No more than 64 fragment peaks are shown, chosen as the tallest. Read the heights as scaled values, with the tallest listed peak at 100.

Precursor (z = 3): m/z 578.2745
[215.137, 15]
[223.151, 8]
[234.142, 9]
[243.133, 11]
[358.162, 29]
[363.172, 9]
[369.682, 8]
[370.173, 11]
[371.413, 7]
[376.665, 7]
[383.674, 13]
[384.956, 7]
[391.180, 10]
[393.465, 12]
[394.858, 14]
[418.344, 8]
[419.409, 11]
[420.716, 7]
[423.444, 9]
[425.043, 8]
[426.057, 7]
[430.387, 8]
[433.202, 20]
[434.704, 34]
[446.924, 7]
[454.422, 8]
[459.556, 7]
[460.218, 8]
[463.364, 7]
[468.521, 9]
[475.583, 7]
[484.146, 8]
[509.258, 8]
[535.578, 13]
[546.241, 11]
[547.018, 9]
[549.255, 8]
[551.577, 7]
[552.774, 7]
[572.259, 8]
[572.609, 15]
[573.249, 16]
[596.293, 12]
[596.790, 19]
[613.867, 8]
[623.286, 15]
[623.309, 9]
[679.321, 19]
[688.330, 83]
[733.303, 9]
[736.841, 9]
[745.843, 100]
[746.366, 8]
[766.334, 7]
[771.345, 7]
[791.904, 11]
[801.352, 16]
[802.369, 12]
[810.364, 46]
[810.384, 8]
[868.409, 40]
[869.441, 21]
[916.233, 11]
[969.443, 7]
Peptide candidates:
  IEDPSSHVPEFSSSSK (high, 99%)
Theoretical neutral mass: 1731.7952 Da
Intensity explained: 54%
Cleavages seen: 9 of 15
Precursor neutral mass: 1731.802 Da
Fragment assignments: 745.843 (y_14(2+)), 688.330 (y_13(2+)), 810.364 (y_15(2+)), 868.409 (y_8), 434.704 (y_8(2+)), 358.162 (b_3), 433.202 (b_8(2+)), 679.321 (y_13-H2O(2+)), 801.352 (y_15-H2O(2+)), 215.137 (a_2), 383.674 (b_7(2+)), 596.293 (y_11(2+)), 243.133 (b_2), 391.180 (y_4-NH3), 234.142 (y_2), 736.841 (y_14-H2O(2+)), 572.259 (parent-H2O(3+)), 771.345 (y_7), 766.334 (b_7), 552.774 (y_10(2+))

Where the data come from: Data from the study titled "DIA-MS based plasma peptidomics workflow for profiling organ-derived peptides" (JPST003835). Species sampled: Mus musculus. Recorded for this sample: material: plasma; extract: endogenous peptide extract. Digestion protocol: none (no protease). The instrument in this experiment was timsTOF HT.